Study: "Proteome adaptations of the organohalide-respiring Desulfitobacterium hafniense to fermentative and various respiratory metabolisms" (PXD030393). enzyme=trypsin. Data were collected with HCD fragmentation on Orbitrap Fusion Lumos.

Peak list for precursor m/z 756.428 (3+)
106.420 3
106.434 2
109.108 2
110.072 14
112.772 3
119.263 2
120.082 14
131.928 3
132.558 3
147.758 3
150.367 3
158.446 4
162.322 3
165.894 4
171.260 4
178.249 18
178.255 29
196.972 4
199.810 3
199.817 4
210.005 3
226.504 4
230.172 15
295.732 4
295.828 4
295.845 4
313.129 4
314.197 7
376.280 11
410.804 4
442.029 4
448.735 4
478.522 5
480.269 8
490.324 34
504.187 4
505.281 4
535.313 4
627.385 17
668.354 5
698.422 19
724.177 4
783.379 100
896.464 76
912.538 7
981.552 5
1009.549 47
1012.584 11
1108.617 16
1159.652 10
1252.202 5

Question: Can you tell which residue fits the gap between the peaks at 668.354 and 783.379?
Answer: Difference 115.025, in line with aspartate (D) (residue mass 115.027).

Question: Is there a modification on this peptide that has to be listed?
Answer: Yep: a TMT 6/10/11-plex tag on the N-terminus and a TMT 6/10/11-plex tag on K17.

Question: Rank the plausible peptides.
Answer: [TMT6plex]-SYTSDIIVFTGGVAHNK[TMT6plex]
Confidence: 0.99

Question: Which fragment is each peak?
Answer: 783.379 [b5]; 896.464 [b6]; 1009.549 [b7]; 490.324 [y2]; 698.422 [y4]; 627.385 [y3]; 1108.617 [b8]; 230.172 [cleaved tag]; 110.072 [immonium H]; 120.082 [immonium F]; 1012.584 [y8]; 376.280 [y1]; 1159.652 [y9]; 480.269 [b2]; 314.197 [y3++]; 668.354 [b4]; 981.552 [a7]

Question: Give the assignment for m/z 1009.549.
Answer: The signal at m/z 1009.549 corresponds to b7, namely the first 7 residues (SYTSDII), charge 1+.